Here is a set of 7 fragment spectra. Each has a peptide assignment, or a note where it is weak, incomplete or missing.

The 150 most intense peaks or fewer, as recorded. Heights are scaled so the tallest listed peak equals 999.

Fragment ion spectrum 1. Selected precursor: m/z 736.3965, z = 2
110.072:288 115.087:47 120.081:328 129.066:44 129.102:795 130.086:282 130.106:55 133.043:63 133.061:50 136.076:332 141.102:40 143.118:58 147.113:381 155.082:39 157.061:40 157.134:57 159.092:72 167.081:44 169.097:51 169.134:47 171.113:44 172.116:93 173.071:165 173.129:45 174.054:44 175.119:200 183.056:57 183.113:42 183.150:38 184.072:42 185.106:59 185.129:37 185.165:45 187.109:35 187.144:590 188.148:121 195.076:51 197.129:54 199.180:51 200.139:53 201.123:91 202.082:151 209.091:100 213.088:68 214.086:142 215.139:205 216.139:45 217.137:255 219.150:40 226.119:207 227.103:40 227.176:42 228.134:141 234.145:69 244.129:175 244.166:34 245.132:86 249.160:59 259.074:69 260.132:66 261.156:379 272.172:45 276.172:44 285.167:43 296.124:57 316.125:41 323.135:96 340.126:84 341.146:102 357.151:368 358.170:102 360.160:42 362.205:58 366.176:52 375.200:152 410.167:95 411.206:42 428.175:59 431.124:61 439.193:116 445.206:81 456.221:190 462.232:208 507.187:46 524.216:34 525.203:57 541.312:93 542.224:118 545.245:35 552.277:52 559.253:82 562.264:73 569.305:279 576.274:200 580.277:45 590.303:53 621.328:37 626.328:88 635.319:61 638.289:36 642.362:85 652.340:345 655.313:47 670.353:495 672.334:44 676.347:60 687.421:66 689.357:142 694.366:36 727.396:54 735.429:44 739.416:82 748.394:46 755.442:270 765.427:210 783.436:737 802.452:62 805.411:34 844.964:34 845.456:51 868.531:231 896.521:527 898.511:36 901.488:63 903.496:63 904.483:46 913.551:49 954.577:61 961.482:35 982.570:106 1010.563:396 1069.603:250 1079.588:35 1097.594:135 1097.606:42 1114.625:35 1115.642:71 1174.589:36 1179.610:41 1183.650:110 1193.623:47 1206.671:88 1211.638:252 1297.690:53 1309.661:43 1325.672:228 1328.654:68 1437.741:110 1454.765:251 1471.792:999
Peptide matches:
* [+27.9949]-RGDVLTLLNSNNK	very likely
Modifications: formylation on the N-terminus | Calculated monoisotopic mass: 1470.7791 Da
Interpreted peaks:
mz,ion
129.10,y1-H2O
130.09,y1-NH3
130.11,y1-H2O isotope
147.11,y1
184.07,internal NS-H2O
185.11,b1
187.14,internal LT-CO
188.15,internal LT-CO isotope
197.13,internal LT-H2O
199.18,internal LL-CO
200.14,internal LN-CO
202.08,internal NS
215.14,internal LT
227.18,internal LL
228.13,internal LN
244.13,y2-NH3
261.16,y2
316.13,internal NSN
340.13,b3-NH3
357.15,b3
358.17,y3-NH3
375.20,y3
439.19,b4-NH3
445.21,y4-NH3
456.22,b4
462.23,y4
541.31,a5
552.28,b5-NH3
559.25,y5-NH3
569.31,b5
576.27,y5
642.36,a6
652.34,b6-H2O
670.35,b6
672.33,y6-NH3
689.36,y6
727.40,precursor-H2O++
755.44,a7
765.43,b7-H2O
783.44,b7
868.53,a8
896.52,b8
903.50,y8
982.57,a9
1010.56,b9
1069.60,a10
1079.59,b10-H2O
1097.59,b10
1115.64,y10
1183.65,a11
1193.62,b11-H2O
1211.64,b11
1297.69,a12
1325.67,b12
1471.79,precursor

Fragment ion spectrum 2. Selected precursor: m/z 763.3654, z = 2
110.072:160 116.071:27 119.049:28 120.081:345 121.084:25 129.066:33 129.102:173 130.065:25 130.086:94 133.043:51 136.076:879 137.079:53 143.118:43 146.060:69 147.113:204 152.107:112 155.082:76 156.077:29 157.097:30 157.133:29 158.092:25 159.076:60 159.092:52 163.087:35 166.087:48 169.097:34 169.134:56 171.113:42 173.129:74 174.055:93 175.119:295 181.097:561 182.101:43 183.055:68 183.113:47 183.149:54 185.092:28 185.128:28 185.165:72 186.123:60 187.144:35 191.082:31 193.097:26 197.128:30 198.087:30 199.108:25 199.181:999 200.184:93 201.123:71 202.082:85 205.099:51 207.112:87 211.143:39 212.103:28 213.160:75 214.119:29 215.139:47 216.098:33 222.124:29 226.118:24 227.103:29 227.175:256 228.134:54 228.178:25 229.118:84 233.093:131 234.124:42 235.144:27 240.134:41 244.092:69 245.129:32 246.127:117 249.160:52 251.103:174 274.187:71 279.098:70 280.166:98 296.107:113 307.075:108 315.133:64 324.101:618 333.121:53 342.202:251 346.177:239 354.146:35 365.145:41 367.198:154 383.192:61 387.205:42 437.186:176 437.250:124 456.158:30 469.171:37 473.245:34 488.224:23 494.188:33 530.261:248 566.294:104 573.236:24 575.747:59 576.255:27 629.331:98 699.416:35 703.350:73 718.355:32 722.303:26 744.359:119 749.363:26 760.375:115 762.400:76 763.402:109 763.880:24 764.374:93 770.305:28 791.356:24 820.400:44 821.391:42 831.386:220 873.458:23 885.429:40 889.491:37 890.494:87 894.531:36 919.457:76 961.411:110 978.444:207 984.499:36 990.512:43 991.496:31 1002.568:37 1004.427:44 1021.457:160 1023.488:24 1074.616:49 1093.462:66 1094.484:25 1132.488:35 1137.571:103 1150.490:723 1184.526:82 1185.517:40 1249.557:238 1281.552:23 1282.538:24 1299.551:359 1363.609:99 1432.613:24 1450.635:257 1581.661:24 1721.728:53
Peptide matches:
* LIDYW[+3.9949]SDVYGYK	very likely
Modifications: oxidation to kynurenine on W5 | Calculated monoisotopic mass: 1524.7137 Da
Interpreted peaks:
mz,ion
129.10,y1-H2O
130.09,y1-NH3
136.08,immonium Y
137.08,immonium Y isotope
147.11,y1
159.09,immonium W
199.18,a2
200.18,a2 isotope
227.18,b2
228.18,b2 isotope
342.20,b3
367.20,y3
469.17,internal DYW[+3.9949]
530.26,y4
629.33,y5
744.36,y6
831.39,y7
1004.43,y8-NH3
1021.46,y8
1184.53,y9
1281.55,y10-H2O
1282.54,y10-NH3
1299.55,y10

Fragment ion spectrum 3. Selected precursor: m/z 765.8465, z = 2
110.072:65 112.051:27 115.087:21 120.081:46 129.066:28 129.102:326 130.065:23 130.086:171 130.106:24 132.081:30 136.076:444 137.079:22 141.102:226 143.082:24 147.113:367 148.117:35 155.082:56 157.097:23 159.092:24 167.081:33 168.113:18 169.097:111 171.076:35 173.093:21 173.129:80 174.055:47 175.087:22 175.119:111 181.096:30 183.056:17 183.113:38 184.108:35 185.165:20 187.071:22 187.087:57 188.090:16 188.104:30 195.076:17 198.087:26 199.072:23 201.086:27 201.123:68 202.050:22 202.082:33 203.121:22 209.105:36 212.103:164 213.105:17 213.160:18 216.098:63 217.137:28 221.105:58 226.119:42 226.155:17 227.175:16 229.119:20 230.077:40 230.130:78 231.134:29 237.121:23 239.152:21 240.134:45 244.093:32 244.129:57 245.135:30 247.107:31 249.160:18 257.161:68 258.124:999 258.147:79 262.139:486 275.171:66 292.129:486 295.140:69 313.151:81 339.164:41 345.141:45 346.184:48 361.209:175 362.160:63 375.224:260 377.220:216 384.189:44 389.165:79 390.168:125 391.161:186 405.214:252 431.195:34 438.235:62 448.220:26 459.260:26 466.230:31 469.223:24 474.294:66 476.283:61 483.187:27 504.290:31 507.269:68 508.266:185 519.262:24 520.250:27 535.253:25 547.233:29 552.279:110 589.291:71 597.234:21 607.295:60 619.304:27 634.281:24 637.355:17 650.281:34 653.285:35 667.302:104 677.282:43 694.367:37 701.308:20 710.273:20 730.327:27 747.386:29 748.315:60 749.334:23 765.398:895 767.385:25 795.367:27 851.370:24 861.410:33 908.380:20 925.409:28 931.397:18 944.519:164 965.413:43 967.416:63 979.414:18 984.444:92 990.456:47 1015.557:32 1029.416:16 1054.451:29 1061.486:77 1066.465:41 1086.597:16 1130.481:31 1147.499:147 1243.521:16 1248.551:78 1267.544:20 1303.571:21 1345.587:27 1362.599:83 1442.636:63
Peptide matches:
* APNTYW[+31.9898]VDNYQK	very likely
Modifications: dioxidation on W6 | Calculated monoisotopic mass: 1529.6787 Da
Interpreted peaks:
mz,ion
129.10,y1-H2O
130.09,y1-NH3
130.11,y1-H2O isotope
136.08,immonium Y
137.08,immonium Y isotope
141.10,a2
147.11,y1
148.12,y1 isotope
159.09,immonium W
169.10,b2
257.16,y2-H2O
258.15,y2-NH3
275.17,y2
295.14,internal PNT-H2O
313.15,internal PNT
384.19,b4
438.24,y3
483.19,internal TYW[+31.9898]
535.25,y4-NH3
552.28,y4
597.23,internal NTYW[+31.9898]
650.28,y5-NH3
667.30,y5
730.33,y11++
967.42,y7-NH3
979.41,b8
984.44,y7
1130.48,y8-NH3
1147.50,y8
1248.55,y9
1362.60,y10
1442.64,y11-NH3

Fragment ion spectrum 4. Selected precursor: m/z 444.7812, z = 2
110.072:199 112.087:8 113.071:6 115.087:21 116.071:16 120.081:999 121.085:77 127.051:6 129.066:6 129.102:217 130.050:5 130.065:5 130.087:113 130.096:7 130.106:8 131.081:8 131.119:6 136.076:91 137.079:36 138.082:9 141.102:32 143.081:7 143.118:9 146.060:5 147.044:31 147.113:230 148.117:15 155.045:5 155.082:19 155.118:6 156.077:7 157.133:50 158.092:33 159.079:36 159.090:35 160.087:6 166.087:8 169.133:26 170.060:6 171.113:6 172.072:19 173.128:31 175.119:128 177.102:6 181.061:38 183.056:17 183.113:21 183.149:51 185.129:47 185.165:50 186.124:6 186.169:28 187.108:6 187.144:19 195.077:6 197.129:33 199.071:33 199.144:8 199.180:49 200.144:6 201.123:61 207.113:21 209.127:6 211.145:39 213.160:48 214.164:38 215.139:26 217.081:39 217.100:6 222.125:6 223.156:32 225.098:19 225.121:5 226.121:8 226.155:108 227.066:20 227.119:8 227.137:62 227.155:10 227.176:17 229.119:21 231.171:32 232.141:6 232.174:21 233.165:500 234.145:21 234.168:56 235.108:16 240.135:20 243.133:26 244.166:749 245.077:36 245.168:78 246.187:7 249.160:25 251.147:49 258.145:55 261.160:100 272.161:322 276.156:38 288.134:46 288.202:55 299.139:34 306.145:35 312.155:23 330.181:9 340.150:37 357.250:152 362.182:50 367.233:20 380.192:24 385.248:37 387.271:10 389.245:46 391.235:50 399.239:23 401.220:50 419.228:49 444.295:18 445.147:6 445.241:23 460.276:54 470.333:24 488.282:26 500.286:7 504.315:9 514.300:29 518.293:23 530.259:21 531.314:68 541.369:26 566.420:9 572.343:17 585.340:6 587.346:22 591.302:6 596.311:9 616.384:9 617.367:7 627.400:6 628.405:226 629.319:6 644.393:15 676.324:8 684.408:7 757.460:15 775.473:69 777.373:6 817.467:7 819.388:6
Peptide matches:
* LFSAILPK	very likely
* LASFLLPK	long shot
The fragments do not clearly separate these candidates.
Modifications: none | Calculated monoisotopic mass: 887.5480 Da
Interpreted peaks (best match):
mz,ion
120.08,immonium F
121.09,immonium F isotope
129.10,y1-H2O
130.09,y1-NH3
147.11,y1
148.12,y1 isotope
157.13,internal AI-CO
183.15,internal LP-CO
185.13,internal AI
199.18,internal IL-CO
207.11,internal FS-CO
211.15,internal LP
226.16,y2-H2O
227.14,y2-NH3
227.16,y4-NH3++
227.18,internal IL
233.17,a2
234.17,a2 isotope
235.11,internal FS
244.17,y2
245.17,y2 isotope
261.16,b2
272.16,internal SAI
288.13,internal FSA-H2O
306.15,internal FSA
330.18,b3-H2O
357.25,y3
385.25,internal SAIL
391.24,a4
401.22,b4-H2O
419.23,b4
470.33,y4
514.30,b5-H2O
541.37,y5
628.41,y6
757.46,y7-H2O
775.47,y7

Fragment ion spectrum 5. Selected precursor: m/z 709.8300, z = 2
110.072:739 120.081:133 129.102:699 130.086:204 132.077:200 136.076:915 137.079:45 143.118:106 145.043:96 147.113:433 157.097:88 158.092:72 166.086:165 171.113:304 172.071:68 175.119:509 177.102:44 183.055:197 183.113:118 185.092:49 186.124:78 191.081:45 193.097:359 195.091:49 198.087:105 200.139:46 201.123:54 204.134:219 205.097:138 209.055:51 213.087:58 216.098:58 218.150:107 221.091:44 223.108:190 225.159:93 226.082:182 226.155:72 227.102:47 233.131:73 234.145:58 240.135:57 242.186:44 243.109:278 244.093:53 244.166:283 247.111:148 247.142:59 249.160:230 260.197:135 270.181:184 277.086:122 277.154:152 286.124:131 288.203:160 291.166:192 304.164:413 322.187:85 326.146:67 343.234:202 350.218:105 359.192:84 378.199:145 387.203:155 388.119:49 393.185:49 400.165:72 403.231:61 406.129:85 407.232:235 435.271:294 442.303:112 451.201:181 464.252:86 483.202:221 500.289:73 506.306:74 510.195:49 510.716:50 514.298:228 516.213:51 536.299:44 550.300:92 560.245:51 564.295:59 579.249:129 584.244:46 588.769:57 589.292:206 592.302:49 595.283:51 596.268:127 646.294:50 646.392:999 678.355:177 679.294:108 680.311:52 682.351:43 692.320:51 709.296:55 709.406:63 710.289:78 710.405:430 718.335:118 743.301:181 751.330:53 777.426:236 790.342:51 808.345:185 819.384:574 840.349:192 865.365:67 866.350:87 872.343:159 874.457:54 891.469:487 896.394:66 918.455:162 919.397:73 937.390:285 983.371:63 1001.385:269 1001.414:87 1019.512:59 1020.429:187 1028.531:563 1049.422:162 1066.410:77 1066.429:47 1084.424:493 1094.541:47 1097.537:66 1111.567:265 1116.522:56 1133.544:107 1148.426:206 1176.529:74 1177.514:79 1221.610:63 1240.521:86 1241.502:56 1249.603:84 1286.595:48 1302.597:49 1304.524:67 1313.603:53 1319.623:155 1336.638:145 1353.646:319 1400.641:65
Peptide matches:
* NQM[+15.9949]HNVQDIFR picked at isotope +1	toss-up
* N[+0.9840]QM[+15.9949]HNVQDIFR	long shot
* NQ[+0.9840]M[+15.9949]HNVQDIFR	long shot
A deamidated peptide is hard to tell from a heavier isotope of the unmodified one.
Interpreted peaks (best match):
mz,ion
110.07,immonium H
120.08,immonium F
158.09,y1-NH3
175.12,y1
226.08,b2-NH3
243.11,b2
322.19,y2
326.15,b3-CH4SO
435.27,y3
483.20,b8-H2O++
550.30,y4
678.36,y5
777.43,y6
891.47,y7
919.40,b8-CH4SO
1028.53,y8
1111.57,y9-CH4SO
1286.60,y10-NH3

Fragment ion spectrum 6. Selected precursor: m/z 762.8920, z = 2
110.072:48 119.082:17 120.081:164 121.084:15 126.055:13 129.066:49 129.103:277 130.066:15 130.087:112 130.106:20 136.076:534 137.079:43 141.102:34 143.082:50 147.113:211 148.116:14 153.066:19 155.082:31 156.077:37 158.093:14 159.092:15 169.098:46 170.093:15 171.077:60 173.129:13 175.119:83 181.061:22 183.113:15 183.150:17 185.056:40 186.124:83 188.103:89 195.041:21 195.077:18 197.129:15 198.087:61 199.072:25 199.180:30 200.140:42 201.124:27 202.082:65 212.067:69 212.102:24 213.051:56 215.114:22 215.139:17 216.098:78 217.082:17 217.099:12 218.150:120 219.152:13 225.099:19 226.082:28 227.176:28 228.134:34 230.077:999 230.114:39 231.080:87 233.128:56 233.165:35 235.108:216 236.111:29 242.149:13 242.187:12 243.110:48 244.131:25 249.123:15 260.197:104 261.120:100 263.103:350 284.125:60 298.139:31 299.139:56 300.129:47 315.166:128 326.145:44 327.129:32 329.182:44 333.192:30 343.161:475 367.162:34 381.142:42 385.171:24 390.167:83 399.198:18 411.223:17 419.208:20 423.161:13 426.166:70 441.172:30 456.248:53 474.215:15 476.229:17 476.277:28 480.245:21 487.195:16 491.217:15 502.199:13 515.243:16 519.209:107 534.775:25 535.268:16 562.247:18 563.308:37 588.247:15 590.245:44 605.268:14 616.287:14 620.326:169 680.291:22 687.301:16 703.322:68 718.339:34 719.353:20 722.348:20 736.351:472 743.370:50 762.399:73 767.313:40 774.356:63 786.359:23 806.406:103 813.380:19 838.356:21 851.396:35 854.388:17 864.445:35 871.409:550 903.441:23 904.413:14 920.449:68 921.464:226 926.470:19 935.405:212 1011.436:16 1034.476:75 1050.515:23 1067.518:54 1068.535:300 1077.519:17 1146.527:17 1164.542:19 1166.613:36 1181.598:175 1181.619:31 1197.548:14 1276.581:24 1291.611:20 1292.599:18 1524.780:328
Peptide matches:
* DNILFGKPYEEAK picked at isotope +1	near certain
Modifications: none | Calculated monoisotopic mass: 1522.7668 Da
Interpreted peaks:
mz,ion
120.08,immonium F
121.08,immonium F isotope
129.10,y1-H2O
130.09,y1-NH3
130.11,y1-H2O isotope
136.08,immonium Y
137.08,immonium Y isotope
147.11,y1
148.12,y1 isotope
186.12,internal GK
199.18,internal IL-CO
200.14,y2-H2O
201.12,y2-NH3
202.08,a2
212.07,b2-H2O
213.05,b2-NH3
218.15,y2
219.15,y2 isotope
227.18,internal IL
228.13,internal NI
230.08,b2
231.08,b2 isotope
315.17,a3
329.18,y3-H2O
333.19,internal FGK
343.16,b3
390.17,internal PYE
456.25,b4
519.21,internal PYEE
534.78,y9++
590.25,internal PYEEA
718.34,y6-H2O
736.35,y6
864.45,y7
921.46,y8
1068.54,y9
1181.62,y10

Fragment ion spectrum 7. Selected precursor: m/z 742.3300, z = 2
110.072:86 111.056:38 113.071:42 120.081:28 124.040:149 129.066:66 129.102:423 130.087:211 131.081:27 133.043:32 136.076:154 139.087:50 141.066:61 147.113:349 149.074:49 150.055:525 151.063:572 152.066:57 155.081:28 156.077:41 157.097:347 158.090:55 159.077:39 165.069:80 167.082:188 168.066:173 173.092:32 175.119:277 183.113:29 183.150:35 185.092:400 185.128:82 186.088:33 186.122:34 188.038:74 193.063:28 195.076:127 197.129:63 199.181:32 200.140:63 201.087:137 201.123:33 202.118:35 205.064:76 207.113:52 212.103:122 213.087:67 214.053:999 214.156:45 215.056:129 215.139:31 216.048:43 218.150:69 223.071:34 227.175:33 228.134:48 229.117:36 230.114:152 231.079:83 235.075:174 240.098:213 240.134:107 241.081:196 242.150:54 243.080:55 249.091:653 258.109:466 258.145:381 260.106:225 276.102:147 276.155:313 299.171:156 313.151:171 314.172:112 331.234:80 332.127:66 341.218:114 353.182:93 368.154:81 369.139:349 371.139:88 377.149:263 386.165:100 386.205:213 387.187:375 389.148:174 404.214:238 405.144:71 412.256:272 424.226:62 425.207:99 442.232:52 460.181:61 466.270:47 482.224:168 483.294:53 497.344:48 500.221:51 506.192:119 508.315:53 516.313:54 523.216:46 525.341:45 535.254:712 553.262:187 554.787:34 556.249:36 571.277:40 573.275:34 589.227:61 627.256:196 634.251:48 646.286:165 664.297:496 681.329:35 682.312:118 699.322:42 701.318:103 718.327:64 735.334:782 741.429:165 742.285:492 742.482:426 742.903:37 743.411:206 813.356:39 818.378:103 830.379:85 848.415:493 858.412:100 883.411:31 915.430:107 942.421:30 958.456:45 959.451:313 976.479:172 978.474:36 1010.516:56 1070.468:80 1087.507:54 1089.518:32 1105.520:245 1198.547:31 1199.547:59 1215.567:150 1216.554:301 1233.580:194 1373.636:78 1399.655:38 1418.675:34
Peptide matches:
* TM[+15.9949]QEQLAEMQEK picked at isotope +2	very likely
Modifications: oxidation on M2 | Calculated monoisotopic mass: 1480.6538 Da
Interpreted peaks:
mz,ion
129.10,y1-H2O
130.09,y1-NH3
147.11,y1
173.09,internal AE-CO
185.09,b2-CH4SO
185.13,internal LA
201.09,internal AE
214.16,internal QL-CO
230.11,internal QE-CO
231.08,b2-H2O
240.10,internal QE-H2O
242.15,internal QL
249.09,b2
258.11,internal QE
258.15,y2-H2O
260.11,internal MQ
276.10,internal M[+15.9949]Q
276.16,y2
313.15,b3-CH4SO
314.17,internal LAE
332.13,internal AEM
368.15,internal QEQ-H2O
371.14,internal EMQ-H2O
377.15,b3
386.17,internal QEQ
386.21,y3-H2O
387.19,y3-NH3
389.15,internal EMQ
404.21,y3
405.14,internal M[+15.9949]QE
442.23,internal EQLA
506.19,b4
535.25,y4
553.26,y9++
634.25,b5
646.29,y5-H2O
664.30,y5
735.33,y6
818.38,b7
848.42,y7
883.41,b8-CH4SO
959.45,y8-NH3
976.48,y8
1087.51,y9-H2O
1105.52,y9
1215.57,y10-H2O
1216.55,y10-NH3
1233.58,y10

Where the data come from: Species in the dataset: Spodoptera frugiperda and Trichoplusia ni. The proteins underwent trypsin digestion. Fragments with a clear isotope pattern were recalculated as singly charged ions.